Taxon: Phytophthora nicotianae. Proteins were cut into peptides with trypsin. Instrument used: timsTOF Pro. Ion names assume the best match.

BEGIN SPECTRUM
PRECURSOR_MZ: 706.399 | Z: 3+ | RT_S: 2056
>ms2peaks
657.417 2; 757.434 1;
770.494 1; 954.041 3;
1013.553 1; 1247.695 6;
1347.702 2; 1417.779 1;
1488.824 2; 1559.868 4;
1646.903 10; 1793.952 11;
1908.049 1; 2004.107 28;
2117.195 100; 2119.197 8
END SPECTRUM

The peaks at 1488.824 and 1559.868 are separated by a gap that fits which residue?
The residue mass of alanine (A) is 71.037, which matches the gap of 71.044.

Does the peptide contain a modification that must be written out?
No, there is none to report.

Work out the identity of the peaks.
m/z 657.417: y6
m/z 770.494: y7
m/z 1247.695: y11
m/z 1417.779: y13
m/z 1488.824: y14
m/z 1559.868: y15
m/z 1646.903: y16
m/z 1793.952: y17
m/z 954.041: y18++
m/z 2004.107: y19
m/z 757.434: b8
m/z 1347.702: b13
m/z 2117.195: precursor

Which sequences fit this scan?
IPLFSAAGLPHNEIAAQIVR, 99%

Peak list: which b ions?
b8 and b13.

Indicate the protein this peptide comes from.
Vacuolar proton pump subunit B (L916_09363, W2J0F8), residues 169 to 188 (other genes whose proteins hold it: 1).